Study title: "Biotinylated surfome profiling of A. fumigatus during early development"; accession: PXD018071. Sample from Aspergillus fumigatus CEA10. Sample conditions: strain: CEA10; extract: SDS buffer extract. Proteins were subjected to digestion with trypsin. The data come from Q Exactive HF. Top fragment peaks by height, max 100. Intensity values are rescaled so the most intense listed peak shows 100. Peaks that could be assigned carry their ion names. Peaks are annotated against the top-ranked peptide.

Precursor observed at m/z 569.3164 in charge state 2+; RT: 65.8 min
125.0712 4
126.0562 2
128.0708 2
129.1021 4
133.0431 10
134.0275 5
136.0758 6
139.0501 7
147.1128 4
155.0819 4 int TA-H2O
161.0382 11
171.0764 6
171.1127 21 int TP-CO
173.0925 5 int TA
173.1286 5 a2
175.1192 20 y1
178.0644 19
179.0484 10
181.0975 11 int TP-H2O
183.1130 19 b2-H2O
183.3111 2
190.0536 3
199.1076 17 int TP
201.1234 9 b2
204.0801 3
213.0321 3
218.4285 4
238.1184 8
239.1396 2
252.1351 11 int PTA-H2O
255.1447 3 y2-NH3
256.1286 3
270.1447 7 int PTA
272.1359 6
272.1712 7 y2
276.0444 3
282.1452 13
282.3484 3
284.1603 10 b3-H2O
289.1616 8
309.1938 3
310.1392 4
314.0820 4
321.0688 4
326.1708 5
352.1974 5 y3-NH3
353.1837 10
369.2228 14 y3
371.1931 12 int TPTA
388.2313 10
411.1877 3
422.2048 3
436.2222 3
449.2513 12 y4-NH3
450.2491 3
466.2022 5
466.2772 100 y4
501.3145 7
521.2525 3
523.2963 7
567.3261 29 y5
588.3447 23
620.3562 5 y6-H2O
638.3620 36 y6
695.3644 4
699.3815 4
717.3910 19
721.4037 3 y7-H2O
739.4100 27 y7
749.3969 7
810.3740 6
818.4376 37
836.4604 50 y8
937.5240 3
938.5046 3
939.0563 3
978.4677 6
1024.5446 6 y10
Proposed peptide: ISTPTATPPPR (very strong, 99%)
Formula: C50H84N14O16
Theoretical neutral mass: 1136.6190 Da
Share of listed intensity explained: 57%
Cleavages seen: 10 of 10
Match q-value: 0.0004
Taxon: Aspergillus fumigatus
Neutral mass: 1136.618 Da
Likely also present: C(cam)C(cam)TESLVNR, charge 2, m/z 569.75; its peaks: 289.1616 = y2, 321.0688 = b2, 388.2313 = y3, 501.3145 = y4, 588.3447 = y5, 717.3910 = y6, 818.4376 = y7, 978.4677 = y8